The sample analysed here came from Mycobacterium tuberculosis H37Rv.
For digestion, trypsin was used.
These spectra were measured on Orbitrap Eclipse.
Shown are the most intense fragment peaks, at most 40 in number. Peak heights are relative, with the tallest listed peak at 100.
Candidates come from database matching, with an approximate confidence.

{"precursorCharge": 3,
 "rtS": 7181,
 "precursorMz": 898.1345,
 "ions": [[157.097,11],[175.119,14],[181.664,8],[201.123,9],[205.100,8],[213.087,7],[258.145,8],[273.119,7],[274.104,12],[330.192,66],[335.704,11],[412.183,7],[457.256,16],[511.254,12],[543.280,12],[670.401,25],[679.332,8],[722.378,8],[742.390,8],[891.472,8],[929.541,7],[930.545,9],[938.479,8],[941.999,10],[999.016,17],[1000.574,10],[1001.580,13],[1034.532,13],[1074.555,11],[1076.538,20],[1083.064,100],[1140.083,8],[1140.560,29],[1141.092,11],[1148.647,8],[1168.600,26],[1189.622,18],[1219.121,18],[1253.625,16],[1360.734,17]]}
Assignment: VGVTGNPANTNALIAMTNAPDIPRER
Confidence: strong, 90%
Elemental formula: C113H190N36O38S | Theoretical neutral mass: 2691.3762 Da | Mass error: +2.0 ppm | Share of listed intensity explained: 51% | Bond coverage: 12 of 25 | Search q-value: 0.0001 | Species: Mycobacterium tuberculosis | Residues whose order the peaks leave open: V1-G2, T4-G5, N11-L13, I14-M16, T17-D21, I22-E25
Peak annotations: 175.119 = y1; 670.401 = y5; 335.704 = y5^2; 1168.600 = y10; 742.390 = y13^2; 891.472 = y16^2; 941.999 = y17^2; 999.016 = y18^2; 1034.532 = y19^2; 1083.064 = y20^2; 1140.083 = y21^2; 1219.121 = y23^2; 157.097 = b2; 1074.555 = y20-17^2; 511.254 = b6-17; 201.123 = internal VT; 213.087 = internal PD; 258.145 = internal GVT; 273.119 = internal TGN